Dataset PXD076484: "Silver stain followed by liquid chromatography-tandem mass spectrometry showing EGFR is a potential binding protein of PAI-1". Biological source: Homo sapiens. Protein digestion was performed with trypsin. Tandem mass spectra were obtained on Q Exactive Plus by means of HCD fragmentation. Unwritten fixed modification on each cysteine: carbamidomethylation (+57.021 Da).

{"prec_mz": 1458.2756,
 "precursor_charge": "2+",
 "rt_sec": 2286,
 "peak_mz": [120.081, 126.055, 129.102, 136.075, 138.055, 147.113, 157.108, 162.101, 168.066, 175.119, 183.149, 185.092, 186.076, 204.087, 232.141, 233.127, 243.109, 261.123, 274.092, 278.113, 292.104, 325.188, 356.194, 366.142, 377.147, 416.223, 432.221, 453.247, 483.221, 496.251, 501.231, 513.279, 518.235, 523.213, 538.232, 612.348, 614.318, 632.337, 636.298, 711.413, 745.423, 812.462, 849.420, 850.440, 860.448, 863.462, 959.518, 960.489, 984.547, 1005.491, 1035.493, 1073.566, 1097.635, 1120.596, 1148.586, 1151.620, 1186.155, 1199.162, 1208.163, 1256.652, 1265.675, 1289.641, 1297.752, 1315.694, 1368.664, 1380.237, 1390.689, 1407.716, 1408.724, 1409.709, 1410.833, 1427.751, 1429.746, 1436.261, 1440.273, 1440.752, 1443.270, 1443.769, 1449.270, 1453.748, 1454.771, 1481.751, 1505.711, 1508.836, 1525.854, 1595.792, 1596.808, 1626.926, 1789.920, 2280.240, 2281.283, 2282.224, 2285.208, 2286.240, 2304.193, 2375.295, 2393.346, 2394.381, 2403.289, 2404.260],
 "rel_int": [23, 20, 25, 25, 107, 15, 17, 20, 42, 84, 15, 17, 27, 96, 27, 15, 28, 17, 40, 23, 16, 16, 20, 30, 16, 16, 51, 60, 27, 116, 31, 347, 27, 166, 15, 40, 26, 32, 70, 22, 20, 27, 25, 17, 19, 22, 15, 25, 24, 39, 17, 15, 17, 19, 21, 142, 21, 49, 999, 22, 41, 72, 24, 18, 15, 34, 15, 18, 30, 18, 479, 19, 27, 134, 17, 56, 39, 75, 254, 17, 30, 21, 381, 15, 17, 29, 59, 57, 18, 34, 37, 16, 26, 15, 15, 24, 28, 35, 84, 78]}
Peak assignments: y1 +R at 175.119, y2 +G at 232.141, y4 +PS at 416.223, y5 +P at 513.279, y6 +V at 612.348, y7 +V at 711.413, y8 +T at 812.462, y10 +TA at 984.547, y11 +L at 1097.635, y13 +SL at 1297.752, y14 +L at 1410.833, y15 +D at 1525.854, y16 +T at 1626.926, y22 at 2280.240, y23 +I at 2393.346, y24++ +D[Cation:Na] at 1265.675, y27++ +SAA at 1380.237, y28++ +G at 1408.724, b6 at 523.213, b7 +I at 636.298, b10 +PIN at 960.489, b11 +I at 1073.566, b13 +SE at 1289.641, b14 +T at 1390.689, b15 +D at 1505.711, b23 at 2304.193, b24 +V at 2403.289, y1-H2O at 157.108, y5-NH3 at 496.251, y15-NH3 at 1508.836, y23-H2O at 2375.295, y24-H2O++ at 1256.652, a2 at 129.102, prec-H2O++ at 1449.270, internal PS at 185.092, internal PIN at 325.188
Match: VGSAADIPINISETDLSLLTATVVPPSGR + a sodium ion in place of a proton (+21.982 Da) (site open) (high, 90%)
From protein: Filamin-A (FLNA, P21333)
Protein's organism: Homo sapiens